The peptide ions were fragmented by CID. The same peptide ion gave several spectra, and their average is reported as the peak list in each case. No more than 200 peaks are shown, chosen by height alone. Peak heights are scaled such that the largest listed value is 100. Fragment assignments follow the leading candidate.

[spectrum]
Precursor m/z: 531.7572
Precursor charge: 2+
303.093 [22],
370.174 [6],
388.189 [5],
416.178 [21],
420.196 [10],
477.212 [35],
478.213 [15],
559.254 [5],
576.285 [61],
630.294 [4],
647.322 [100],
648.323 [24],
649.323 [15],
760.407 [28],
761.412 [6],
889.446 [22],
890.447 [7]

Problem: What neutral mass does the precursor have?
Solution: First m/z − 1.00728, then × 2: 1061.500 Da.

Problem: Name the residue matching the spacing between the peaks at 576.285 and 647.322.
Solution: That is a gap of 71.037, so it matches alanine (A) (residue mass 71.037).

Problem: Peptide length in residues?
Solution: A total of 10 residues.

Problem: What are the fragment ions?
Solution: y7+ at 647.322, y6+ at 576.285, y5+ at 477.212, y8+ at 760.407, y7+ isotope at 648.323, y9+ at 889.446, b2+ at 303.093, b3+ at 416.178, y5+ isotope at 478.213, y7+ 2nd isotope at 649.323, y4+ at 420.196, y9+ isotope at 890.447, y8+ isotope at 761.412, a3+ at 388.189, y6-NH3+ at 559.254, y7-NH3+ at 630.294

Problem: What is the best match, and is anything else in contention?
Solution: (ac)-MELAVGGGMR [almost certain, 99%]

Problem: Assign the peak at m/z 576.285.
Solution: m/z 576.285 is due to y6+, that is, the last 6 residues (VGGGMR), charge 1+.

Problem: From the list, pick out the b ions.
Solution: b2 and b3.